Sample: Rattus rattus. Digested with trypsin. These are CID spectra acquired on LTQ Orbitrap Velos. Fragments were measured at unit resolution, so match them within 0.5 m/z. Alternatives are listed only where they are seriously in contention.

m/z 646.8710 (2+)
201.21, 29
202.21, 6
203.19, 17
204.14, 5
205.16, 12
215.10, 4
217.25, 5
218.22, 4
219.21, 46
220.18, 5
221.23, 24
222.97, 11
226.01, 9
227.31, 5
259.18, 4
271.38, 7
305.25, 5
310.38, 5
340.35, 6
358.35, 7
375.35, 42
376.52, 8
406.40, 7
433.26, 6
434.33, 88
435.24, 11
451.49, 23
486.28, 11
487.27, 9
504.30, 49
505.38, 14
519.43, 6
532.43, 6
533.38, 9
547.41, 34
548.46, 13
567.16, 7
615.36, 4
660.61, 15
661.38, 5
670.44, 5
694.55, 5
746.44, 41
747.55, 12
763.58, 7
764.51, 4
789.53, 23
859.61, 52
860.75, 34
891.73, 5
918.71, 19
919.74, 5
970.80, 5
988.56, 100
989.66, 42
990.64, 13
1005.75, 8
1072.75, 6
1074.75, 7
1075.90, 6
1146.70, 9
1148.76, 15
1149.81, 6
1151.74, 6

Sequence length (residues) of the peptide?
A total of 8 residues.

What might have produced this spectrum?
[iTRAQ8plex]-EILEESLR
ID confidence: very strong

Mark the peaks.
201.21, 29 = n/a
202.21, 6 = n/a
203.19, 17 = n/a
204.14, 5 = n/a
205.16, 12 = n/a
215.10, 4 = n/a
217.25, 5 = n/a
218.22, 4 = n/a
219.21, 46 = n/a
220.18, 5 = n/a
221.23, 24 = n/a
222.97, 11 = n/a
226.01, 9 = n/a
227.31, 5 = n/a
259.18, 4 = n/a
271.38, 7 = n/a
305.25, 5 = n/a
310.38, 5 = n/a
340.35, 6 = n/a
358.35, 7 = y3-NH3
375.35, 42 = y3
376.52, 8 = y3 M+1
406.40, 7 = a1
433.26, 6 = n/a
434.33, 88 = b1
435.24, 11 = b1 M+1
451.49, 23 = n/a
486.28, 11 = y4-H2O
487.27, 9 = n/a
504.30, 49 = y4
505.38, 14 = y4 M+1
519.43, 6 = a2
532.43, 6 = n/a
533.38, 9 = n/a
547.41, 34 = b2
548.46, 13 = b2 M+1
567.16, 7 = n/a
615.36, 4 = y5-H2O
660.61, 15 = b3
661.38, 5 = n/a
670.44, 5 = n/a
694.55, 5 = n/a
746.44, 41 = y6
747.55, 12 = y6 M+1
763.58, 7 = n/a
764.51, 4 = n/a
789.53, 23 = b4
859.61, 52 = y7
860.75, 34 = y7 M+1
891.73, 5 = n/a
918.71, 19 = b5
919.74, 5 = b5 M+1
970.80, 5 = n/a
988.56, 100 = n/a
989.66, 42 = n/a
990.64, 13 = n/a
1005.75, 8 = b6
1072.75, 6 = n/a
1074.75, 7 = n/a
1075.90, 6 = n/a
1146.70, 9 = n/a
1148.76, 15 = n/a
1149.81, 6 = n/a
1151.74, 6 = n/a

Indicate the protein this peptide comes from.
Programmed cell death 6-interacting protein (Pdcd6ip, Q9QZA2, Rattus norvegicus), residues 454 to 461.

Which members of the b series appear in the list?
b1, b2, b3, b4, b5 and b6.

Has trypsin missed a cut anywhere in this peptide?
No missed cleavages.

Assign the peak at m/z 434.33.
Ion: b1. m/z: 434.33. Corresponds to the first residue (E), charge 1+.